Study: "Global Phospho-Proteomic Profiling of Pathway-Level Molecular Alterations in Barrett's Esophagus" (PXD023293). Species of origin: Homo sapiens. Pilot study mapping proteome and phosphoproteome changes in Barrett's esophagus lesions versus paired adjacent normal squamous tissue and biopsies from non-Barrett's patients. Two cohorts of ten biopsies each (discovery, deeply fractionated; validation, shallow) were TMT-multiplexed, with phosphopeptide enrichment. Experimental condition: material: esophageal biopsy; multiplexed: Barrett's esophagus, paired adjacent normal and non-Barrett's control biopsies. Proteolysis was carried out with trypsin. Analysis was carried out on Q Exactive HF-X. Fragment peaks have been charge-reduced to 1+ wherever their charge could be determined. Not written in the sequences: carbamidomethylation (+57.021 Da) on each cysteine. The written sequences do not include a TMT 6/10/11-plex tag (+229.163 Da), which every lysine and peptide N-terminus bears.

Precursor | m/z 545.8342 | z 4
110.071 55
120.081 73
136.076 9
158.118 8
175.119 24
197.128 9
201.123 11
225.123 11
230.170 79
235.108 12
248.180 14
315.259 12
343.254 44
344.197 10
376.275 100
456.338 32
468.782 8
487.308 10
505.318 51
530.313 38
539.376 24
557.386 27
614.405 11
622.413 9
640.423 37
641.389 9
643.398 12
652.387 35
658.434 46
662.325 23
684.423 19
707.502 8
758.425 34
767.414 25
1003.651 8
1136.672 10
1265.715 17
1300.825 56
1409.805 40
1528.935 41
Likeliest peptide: LLTTIGKDLDFEK (very high)
Modifications: only the fixed ones
Molecular formula: C92[13C]12H173N18[15N]3O28
Calculated monoisotopic mass: 2179.3073 Da
Intensity explained: 71%
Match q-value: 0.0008
Identified fragments:
* 376.28 = y(1)
* 230.17 = cleaved tag
* 120.08 = immonium F
* 1300.83 = b(8)
* 505.32 = y(2)
* 658.43 = b(4)
* 343.25 = b(1)
* 1528.94 = b(10)
* 1409.81 = y(8)
* 530.31 = internal GKD
* 640.42 = b(4)-H2O
* 652.39 = y(3)
* 456.34 = b(2)
* 557.39 = b(3)
* 767.41 = y(4)
* 539.38 = b(3)-H2O
* 315.26 = a(1)
* 643.40 = internal IGKD
* 487.31 = y(2)-H2O